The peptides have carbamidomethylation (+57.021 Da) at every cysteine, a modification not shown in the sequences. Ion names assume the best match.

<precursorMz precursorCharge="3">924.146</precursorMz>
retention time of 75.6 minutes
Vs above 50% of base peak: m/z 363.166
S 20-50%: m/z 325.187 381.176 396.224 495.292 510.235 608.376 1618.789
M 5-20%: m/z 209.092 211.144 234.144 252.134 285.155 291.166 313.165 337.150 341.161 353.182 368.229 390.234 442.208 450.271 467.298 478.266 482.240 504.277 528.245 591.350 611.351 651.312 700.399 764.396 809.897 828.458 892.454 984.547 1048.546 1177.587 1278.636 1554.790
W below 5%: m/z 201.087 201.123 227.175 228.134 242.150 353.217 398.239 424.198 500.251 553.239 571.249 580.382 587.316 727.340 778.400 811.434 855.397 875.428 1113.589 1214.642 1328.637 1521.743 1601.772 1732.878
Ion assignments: 209.092 = b2-NH3; 234.144 = y2; 285.155 = internal NAV; 291.166 = y3; 325.187 = internal PLN; 341.161 = internal PGW; 381.176 = b4-NH3; 390.234 = y4; 396.224 = internal PLNA; 398.239 = internal LNAV; 442.208 = internal PGWT; 495.292 = internal PLNAV; 504.277 = y5; 528.245 = b5-NH3; 571.249 = internal PGWTE; 587.316 = y6-CH4SO; 608.376 = internal PLNAVI; 651.312 = y6; 700.399 = y7-CH4SO; 764.396 = y7; 809.897 = y15(2+); 828.458 = y8-CH4SO; 875.428 = y8-NH3; 892.454 = y8; 984.547 = y10-CH4SO; 1048.546 = y10; 1113.589 = y21(2+); 1177.587 = y11; 1214.642 = y12-CH4SO; 1278.636 = y12; 1521.743 = y14; 1554.790 = y15-CH4SO; 1601.772 = y15-NH3; 1618.789 = y15
Ranking:
1) QPATFPLNAVIPGWTEGVQLM(ox)NVGSK (prob. 99%)
Mods: oxidation on M21
Elemental formula: C125H196N32O37S
Explained intensity: 60%
Bond coverage: 13 of 25
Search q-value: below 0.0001
Protein: Peptidyl-prolyl cis-trans isomerase (fkpA, B6EPR0)
Order taken from the database: Q1-F5, P6-I11, G13-W14, G17-V18, S25-K26

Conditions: Biological source: Aliivibrio salmonicida LFI1238. The peptides result from digestion with trypsin. Precursors were fragmented using HCD; instrument: Q Exactive.